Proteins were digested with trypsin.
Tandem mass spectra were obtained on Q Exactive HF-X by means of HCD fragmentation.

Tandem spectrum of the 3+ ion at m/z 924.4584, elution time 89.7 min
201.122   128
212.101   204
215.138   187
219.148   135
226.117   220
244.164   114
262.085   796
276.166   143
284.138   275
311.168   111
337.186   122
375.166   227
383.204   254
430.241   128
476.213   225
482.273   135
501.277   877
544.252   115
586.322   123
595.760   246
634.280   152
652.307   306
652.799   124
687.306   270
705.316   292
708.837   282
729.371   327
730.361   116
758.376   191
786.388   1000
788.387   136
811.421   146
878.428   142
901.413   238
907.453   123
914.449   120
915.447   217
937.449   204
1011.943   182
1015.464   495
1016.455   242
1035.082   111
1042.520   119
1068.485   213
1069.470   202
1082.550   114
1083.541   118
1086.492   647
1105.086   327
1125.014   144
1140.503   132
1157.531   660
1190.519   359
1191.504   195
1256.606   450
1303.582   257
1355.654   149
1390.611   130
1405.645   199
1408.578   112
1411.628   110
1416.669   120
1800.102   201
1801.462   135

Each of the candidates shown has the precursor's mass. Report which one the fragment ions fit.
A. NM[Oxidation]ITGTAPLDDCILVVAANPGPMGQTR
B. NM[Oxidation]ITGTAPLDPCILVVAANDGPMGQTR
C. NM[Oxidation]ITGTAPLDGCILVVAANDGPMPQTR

Answer: C

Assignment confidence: secure, 99%
Fragment annotation:
y2: 276.17
y4: 501.28
y6: 729.37
y7: 786.39
y8: 901.41
y9: 1015.46
y10: 1086.49
y11: 1157.53
y12: 1256.61
y13: 1355.65
b2: 262.09
b3: 375.17
b4: 476.21
b6: 634.28
b7: 705.32
b9: 915.45
b12: 1190.52
b13: 1303.58
b14: 1416.67
y10-H2O: 1068.49
y10-NH3: 1069.47
y11-NH3: 1140.50
b3-CH4SO: 311.17
b7-H2O: 687.31
internal IT: 215.14
internal PQ: 226.12